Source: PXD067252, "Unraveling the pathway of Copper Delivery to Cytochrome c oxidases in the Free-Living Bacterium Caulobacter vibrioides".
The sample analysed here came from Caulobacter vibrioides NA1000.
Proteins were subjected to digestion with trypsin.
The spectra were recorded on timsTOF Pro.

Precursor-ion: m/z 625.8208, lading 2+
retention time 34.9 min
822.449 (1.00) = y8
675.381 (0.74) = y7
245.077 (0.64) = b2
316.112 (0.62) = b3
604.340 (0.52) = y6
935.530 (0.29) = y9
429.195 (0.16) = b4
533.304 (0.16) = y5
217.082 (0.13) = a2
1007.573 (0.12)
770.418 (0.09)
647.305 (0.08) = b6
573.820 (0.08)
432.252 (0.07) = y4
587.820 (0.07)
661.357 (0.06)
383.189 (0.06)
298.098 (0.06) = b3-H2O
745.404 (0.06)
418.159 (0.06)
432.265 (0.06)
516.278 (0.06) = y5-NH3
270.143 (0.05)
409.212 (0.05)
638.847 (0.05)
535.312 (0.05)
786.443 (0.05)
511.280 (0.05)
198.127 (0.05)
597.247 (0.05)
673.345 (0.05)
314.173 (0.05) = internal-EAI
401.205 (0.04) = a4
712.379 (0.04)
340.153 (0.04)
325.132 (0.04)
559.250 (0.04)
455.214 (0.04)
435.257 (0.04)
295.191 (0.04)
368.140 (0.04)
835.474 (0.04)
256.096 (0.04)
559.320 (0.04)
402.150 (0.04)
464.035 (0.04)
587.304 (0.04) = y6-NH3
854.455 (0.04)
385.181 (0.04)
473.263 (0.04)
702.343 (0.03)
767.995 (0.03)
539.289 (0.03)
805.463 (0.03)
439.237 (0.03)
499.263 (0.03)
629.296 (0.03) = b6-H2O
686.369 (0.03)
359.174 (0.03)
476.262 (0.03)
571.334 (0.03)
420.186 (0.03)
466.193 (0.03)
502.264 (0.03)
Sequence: DEAIFAATGVTR - confident
Modified residues: none
Error: -2.6 ppm
Intensity explained: 69%
Bonds covered: 7 of 11
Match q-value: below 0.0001
Protein: Fructose-1,6-bisphosphatase (glpX, A0A0H3C840)
Residues: 269-280
Species: Caulobacter vibrioides
Observed mass: 1249.627 Da
Residues whose order the peaks leave open: D1-E2, G9-R12